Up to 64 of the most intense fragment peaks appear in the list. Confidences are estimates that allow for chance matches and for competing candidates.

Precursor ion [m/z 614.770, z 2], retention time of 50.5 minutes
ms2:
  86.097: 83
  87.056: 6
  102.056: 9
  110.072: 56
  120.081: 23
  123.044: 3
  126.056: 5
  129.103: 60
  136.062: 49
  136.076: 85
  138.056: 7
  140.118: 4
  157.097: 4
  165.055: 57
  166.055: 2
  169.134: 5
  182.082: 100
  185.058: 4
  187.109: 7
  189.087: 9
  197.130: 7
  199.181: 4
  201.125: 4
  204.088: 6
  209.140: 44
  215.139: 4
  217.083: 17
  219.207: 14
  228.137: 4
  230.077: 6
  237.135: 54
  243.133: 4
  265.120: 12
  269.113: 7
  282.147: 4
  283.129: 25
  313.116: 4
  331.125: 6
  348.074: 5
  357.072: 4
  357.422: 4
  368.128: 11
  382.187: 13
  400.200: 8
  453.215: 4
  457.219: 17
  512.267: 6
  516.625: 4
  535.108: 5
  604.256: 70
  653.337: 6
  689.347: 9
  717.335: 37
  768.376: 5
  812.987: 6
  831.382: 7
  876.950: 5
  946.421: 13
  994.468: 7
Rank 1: HVYGM(ox)INDTY (confidence 0.99)
Modifications: oxidation on M5 | Molecular formula: C54H77N13O18S | Calculated mass: 1227.5230 Da | Share of listed intensity explained: 66% | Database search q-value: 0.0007 | Protein match: Alpha-N-acetylgalactosaminide alpha-2,6-sialyltransferase 3 (ST6GALNAC3, Q8NDV1) | Position in protein: 233-242 | Species: Homo sapiens | Neutral mass: 1227.525 Da | Order not fixed by the main ion series: H1-V2
Matched peaks:
182.082: y1
136.076: Imm-Y
86.097: Imm-L/I
604.256: b5
110.072: Imm-H
237.135: b2
209.140: a2
717.335: b6
283.129: y2
217.083: internal DT
457.219: b4
382.187: b3-H2O
946.421: b8
265.120: y2-H2O
368.128: internal YGM(ox)
689.347: a6
189.087: internal DT-CO
400.200: b3
831.382: b7
230.077: internal ND
331.125: internal NDT
87.056: Imm-N
228.137: internal IN
313.116: internal NDT-H2O

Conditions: Sample source (organism): Homo sapiens. Sample conditions: extract: MHC class I immunoprecipitated peptides. Was there a digestion step? No, the peptides were measured without protease treatment. Acquisition was done on orbitrap.